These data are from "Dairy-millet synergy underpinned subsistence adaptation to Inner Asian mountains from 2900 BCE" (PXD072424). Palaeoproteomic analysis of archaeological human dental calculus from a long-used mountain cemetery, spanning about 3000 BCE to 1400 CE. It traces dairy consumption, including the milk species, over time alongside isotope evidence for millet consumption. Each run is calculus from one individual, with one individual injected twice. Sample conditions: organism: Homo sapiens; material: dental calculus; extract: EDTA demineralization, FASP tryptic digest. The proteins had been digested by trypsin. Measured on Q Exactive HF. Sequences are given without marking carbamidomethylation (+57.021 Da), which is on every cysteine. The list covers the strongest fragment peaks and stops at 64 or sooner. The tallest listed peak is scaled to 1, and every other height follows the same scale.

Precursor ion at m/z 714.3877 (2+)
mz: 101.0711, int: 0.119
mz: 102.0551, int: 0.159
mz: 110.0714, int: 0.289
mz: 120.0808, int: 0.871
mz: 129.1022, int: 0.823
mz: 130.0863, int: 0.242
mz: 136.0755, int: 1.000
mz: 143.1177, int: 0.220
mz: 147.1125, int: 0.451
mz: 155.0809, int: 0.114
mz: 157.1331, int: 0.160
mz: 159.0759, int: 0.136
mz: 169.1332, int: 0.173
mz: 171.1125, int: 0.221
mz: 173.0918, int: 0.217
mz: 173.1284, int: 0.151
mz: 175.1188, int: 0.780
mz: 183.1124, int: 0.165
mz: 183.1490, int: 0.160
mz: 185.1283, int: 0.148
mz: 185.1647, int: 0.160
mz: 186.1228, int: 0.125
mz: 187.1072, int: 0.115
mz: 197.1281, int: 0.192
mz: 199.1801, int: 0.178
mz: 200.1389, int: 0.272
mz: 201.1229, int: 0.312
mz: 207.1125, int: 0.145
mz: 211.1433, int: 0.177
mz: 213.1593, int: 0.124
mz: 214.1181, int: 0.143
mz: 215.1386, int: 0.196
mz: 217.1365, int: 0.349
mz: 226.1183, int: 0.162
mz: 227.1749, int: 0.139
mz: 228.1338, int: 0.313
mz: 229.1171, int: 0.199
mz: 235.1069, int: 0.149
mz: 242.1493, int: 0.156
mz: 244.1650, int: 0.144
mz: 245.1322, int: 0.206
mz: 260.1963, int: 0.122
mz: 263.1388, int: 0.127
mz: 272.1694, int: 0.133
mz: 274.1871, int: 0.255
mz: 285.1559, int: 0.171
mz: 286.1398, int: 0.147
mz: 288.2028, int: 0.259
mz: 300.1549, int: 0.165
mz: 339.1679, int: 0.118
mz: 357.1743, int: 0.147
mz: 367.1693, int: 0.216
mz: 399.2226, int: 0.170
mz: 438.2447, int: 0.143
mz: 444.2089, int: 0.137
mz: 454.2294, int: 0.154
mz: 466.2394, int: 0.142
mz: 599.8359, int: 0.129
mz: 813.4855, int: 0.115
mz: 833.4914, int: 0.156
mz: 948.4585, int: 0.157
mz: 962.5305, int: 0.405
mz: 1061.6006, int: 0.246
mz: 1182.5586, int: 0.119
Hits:
#1 AGTHVEFVLGQ[Deamidated]IR - 95%
Modifications: deamidation on Q11 | Formula: C64H102N18O19 | Error: +2.8 ppm | Cleavages seen: 6 of 12 | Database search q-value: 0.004 | Measured neutral mass: 1426.761 Da | Order taken from the database: A1-T3, F7-Q11
Assignments: {"101.07": "a2", "102.06": "imm. E", "110.07": "imm. H", "120.08": "imm. F", "175.12": "y1", "288.20": "y2", "300.15": "int. LGQ[Deamidated]", "367.17": "b4", "399.22": "int. VLGQ[Deamidated]", "438.24": "a5", "466.24": "b5", "599.84": "y10²⁺", "833.49": "y7", "962.53": "y8", "1061.60": "y9"}